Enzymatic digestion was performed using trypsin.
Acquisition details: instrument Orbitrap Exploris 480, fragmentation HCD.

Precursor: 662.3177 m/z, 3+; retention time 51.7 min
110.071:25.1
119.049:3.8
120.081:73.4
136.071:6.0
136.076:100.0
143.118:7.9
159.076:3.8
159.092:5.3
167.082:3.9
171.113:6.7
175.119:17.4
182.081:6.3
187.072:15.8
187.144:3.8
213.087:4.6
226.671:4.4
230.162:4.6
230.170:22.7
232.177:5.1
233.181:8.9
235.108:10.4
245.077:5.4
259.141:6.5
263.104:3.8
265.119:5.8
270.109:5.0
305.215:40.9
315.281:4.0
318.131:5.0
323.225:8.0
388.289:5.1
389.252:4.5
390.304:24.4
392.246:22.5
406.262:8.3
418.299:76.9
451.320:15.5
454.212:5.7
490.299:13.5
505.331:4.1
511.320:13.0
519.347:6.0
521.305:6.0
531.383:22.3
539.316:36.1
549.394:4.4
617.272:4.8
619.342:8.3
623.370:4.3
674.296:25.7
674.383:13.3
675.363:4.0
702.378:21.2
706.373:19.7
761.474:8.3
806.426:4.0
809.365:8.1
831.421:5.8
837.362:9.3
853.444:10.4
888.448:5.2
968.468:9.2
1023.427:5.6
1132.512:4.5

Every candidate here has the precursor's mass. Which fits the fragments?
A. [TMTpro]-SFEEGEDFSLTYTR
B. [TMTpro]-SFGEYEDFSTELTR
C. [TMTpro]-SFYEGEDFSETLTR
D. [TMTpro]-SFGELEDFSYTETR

Answer: C

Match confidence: very strong
Ions assigned: 175.119: y1 | 389.252: y3 | 490.299: y4 | 619.342: y5 | 706.373: y6 | 853.444: y7 | 968.468: y8 | 392.246: b1 | 539.316: b2 | 702.378: b3 | 831.421: b4 | 888.448: b5 | 1132.512: b7 | 259.141: y2-NH3 | 521.305: b2-H2O | 511.320: a2 | 674.383: a3 | 159.076: internal-EG-CO | 187.072: internal-EG | 235.108: internal-FS | 245.077: internal-ED | 263.104: internal-DF | 318.131: internal-SET | 120.081: imm. F | 136.076: imm. Y | 305.215: cleaved tag